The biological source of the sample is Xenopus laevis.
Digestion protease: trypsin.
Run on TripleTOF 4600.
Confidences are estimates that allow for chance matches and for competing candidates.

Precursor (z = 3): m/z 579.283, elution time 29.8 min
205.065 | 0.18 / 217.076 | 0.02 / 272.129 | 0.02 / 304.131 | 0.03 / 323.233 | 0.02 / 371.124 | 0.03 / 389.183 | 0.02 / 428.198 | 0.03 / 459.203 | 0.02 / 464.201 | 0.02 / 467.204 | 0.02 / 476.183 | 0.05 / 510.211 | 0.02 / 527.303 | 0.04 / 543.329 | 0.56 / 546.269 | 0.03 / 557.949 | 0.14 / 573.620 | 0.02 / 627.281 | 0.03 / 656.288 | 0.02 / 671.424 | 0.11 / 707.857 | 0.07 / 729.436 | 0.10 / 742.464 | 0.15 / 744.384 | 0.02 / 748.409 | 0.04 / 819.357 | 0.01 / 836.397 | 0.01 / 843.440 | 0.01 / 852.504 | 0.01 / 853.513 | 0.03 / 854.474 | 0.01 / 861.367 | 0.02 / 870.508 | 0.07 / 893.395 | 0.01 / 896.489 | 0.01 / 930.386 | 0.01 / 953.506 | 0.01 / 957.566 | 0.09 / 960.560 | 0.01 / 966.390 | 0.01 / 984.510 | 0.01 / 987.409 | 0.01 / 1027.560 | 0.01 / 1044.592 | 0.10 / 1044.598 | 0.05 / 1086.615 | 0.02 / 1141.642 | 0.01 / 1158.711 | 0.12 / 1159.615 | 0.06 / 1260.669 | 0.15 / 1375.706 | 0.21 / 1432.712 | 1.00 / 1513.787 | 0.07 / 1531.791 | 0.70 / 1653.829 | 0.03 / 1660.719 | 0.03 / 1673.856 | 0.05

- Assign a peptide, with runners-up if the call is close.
  GM[Oxidation]VGDTDSSQAKPGTIR
Conf.: very high
Runners-up: none close

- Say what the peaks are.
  {"y5": 543.329, "y6": 671.424, "y7": 742.464, "y8": 870.508, "y9": 957.566, "y10": 1044.592, "y11": 1159.615, "y12": 1260.669, "y13": 1375.706, "y14": 1432.712, "y15": 1531.791, "b2": 205.065, "b3": 304.131, "b5": 476.183, "y8-H2O": 852.504, "y10-NH3": 1027.560, "y14-H2O²⁺": 707.857, "y15-H2O": 1513.787, "b10-CH4SO": 930.386, "prec-CH4SO³⁺": 557.949, "prec-NH3³⁺": 573.620, "int(VGD)": 272.129}

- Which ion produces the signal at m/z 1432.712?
  The m/z 1432.712 peak is y14, meaning the last 14 residues (GDTDSSQAKPGTIR), charge 1+.